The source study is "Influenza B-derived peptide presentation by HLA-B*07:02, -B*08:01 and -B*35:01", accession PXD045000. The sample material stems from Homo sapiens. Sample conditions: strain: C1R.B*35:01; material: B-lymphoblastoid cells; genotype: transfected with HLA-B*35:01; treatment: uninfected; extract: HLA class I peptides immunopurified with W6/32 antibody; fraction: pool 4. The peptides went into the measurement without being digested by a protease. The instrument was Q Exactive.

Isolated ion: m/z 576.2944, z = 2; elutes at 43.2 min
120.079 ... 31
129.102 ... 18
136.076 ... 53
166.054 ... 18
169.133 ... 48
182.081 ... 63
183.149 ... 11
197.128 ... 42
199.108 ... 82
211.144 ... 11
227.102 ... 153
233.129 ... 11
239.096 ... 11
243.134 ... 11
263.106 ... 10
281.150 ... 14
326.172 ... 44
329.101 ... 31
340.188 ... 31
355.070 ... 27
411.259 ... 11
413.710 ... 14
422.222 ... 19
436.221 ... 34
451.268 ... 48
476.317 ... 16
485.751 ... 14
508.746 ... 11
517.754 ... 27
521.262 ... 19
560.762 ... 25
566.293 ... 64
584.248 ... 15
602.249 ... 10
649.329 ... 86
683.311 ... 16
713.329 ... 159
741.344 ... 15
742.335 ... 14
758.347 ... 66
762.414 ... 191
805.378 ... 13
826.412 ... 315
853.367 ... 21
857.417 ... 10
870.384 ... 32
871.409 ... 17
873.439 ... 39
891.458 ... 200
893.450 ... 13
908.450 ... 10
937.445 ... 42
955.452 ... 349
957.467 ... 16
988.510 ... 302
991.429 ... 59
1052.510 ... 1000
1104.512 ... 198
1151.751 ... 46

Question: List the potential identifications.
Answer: VPEIM(ox)DRIY
Probability correct: 0.99

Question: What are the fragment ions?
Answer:
182.081 → y1
451.268 → y3
566.293 → y4
713.329 → y5
826.412 → y6
413.710 → y6^2
955.452 → y7
1052.510 → y8
197.128 → b2
326.172 → b3
857.417 → b7
485.751 → b8^2
649.329 → y5-64
762.414 → y6-64
891.458 → y7-64
937.445 → y7-18
988.510 → y8-64
517.754 → y8-18^2
683.311 → b6-18
169.133 → a2
199.108 → internal PE-28
227.102 → internal PE
243.134 → internal EI
340.188 → internal PEI
602.249 → internal PEIM(ox)D
758.347 → internal PEIM(ox)DR
136.076 → immonium Y